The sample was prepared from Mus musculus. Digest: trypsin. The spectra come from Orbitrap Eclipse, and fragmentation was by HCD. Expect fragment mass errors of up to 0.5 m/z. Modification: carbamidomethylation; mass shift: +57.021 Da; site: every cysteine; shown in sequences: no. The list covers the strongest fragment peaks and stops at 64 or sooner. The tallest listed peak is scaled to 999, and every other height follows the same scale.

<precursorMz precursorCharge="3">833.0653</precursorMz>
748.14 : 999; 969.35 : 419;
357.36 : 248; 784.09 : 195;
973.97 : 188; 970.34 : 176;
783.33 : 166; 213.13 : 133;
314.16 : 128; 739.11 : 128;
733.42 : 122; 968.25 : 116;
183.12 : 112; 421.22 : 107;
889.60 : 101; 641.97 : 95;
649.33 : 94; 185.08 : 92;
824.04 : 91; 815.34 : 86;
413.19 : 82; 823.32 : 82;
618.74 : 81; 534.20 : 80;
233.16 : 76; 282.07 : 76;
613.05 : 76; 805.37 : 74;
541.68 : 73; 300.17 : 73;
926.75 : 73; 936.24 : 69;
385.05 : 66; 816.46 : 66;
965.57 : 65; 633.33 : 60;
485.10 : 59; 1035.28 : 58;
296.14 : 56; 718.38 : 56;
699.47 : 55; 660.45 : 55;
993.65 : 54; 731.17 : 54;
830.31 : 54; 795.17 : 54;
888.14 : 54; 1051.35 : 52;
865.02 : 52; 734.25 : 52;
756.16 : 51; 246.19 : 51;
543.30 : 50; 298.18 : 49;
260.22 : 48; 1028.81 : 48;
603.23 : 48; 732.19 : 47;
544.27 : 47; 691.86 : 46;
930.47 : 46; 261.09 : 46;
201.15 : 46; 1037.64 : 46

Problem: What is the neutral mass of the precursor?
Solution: Applying (m/z − 1.00728) × 3 yields 2496.174 Da.

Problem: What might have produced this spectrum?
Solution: DPSPYCIVAPDTVIHCEGEPIK
Estimated confidence: 99%

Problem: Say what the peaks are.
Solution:
a2	185.08
b2	213.13
y2	260.22
b3-H2O	282.07
b3	300.17
y3	357.36
y5	543.30
y11^2	641.97
y19^3	733.42
y13-H2O^2	739.11
y13^2	748.14
y14^2	783.33
b7-H2O or y7-NH3	815.34
y15-H2O^2	824.04
y16^2	889.60
y8	969.35
y8 13C	970.34

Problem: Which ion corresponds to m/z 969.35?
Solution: The ion y8 accounts for m/z 969.35: the last 8 residues (HCEGEPIK), charge 1+.

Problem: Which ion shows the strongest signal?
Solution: The ion observed at m/z 748.14 is y13^2. It represents the last 13 residues (PDTVIHCEGEPIK), charge 2+.

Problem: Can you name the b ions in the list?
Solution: b2 and b3.

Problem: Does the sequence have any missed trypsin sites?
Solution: Missed cleavages: none.